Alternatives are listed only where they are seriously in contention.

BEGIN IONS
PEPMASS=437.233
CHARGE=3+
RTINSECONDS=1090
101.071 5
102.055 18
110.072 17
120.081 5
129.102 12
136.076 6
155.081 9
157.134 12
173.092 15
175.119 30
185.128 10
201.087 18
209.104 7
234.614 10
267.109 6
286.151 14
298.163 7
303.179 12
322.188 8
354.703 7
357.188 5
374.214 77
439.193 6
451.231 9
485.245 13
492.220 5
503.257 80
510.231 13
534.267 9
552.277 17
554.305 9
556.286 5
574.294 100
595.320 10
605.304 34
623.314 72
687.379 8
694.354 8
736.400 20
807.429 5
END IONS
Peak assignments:
- Q immonium, 101.071
- E immonium, 102.055
- H immonium, 110.072
- internal TA-H2O, 155.081
- a2, 157.134
- internal TA, 173.092
- y1, 175.119
- b2, 185.128
- internal AE, 201.087
- internal AH, 209.104
- internal HE, 267.109
- y2-NH3, 286.151
- y2, 303.179
- b3, 322.188
- y3-NH3, 357.188
- y3, 374.214
- internal AHET, 439.193
- b4, 451.231
- y4-H2O, 485.245
- y4, 503.257
- b5-H2O, 534.267
- b5, 552.277
- y5-H2O, 556.286
- y5, 574.294
- a6, 595.320
- b6-H2O, 605.304
- b6, 623.314
- y6, 687.379
- b7, 736.400
- b8, 807.429
Top candidate: IAHETALAEAQR - very high, 99%
Chemical formula: C55H92N18O19; Calculated mass: 1308.6786 Da; Explained intensity: 89%; Backbone bonds with an ion: 10 of 11; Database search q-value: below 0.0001; Observed mass: 1308.677 Da; Stretches of unproven order: I1-A2

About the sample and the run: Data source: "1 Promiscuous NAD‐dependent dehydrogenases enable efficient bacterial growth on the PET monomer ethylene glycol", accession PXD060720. The sample under study is from Paracoccus denitrificans SD1. Experimental condition: material: cells. The proteins were cleaved with trypsin. Run on Orbitrap Exploris 480, fragmented with HCD.